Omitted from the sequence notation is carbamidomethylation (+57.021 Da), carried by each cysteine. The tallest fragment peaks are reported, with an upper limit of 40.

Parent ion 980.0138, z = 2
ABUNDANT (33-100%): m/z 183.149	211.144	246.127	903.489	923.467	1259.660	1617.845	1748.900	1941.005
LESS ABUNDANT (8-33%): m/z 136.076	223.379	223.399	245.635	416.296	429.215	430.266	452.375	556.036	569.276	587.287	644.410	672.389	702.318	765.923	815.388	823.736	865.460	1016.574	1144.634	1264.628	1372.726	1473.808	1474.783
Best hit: LPMSGTIDQIGSDIDRLK
Confidence: almost certain, 99%
Modified residues: none
Elemental formula: C83H143N23O29S
Calculated monoisotopic mass: 1958.0143 Da
Precursor mass error: -0.6 ppm
Share of listed intensity explained: 68%
Bonds covered: 12 of 17
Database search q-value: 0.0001
Protein: Luciferase-like monooxygenase family protein (NVIE_023720, A0A060HU45)
Location: 263-280
Protein's organism: Nitrososphaera viennensis
Observed mass: 1958.013 Da
Residues whose order the peaks leave open: G11-D13, I14-D15, R16-K18
Matched peaks: y3 (416.296) | y5 (644.410) | y8 (903.489) | y9 (1016.574) | y10 (1144.634) | y11 (1259.660) | y12 (1372.726) | y13 (1473.808) | y14^2 (765.923) | y15 (1617.845) | y16 (1748.900) | y17^2 (923.467) | b2 (211.144) | b4 (429.215) | b6 (587.287) | b8 (815.388) | b6-H2O (569.276) | a2 (183.149)

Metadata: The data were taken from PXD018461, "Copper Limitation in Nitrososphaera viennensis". The sample was prepared from Nitrososphaera viennensis EN76. Biomass filtered, bead-beating lysis, TRIzol protein extraction, methanol/acetone wash, in-solution Lys-C/trypsin digestion, desalting; 0.5 µg peptides on EASY-Spray C18, label-free DDA HCD on Q Exactive Plus. Sample details: strain: EN76; material: cells; treatment: copper limitation (TETA chelator); time: 13 days; extract: TRIzol protein extract. Peptides were generated by digestion with trypsin. The instrument in this experiment was Q Exactive Plus. These are deconvoluted peaks, so an ion of higher charge, the precursor included, can appear at its 1+ m/z.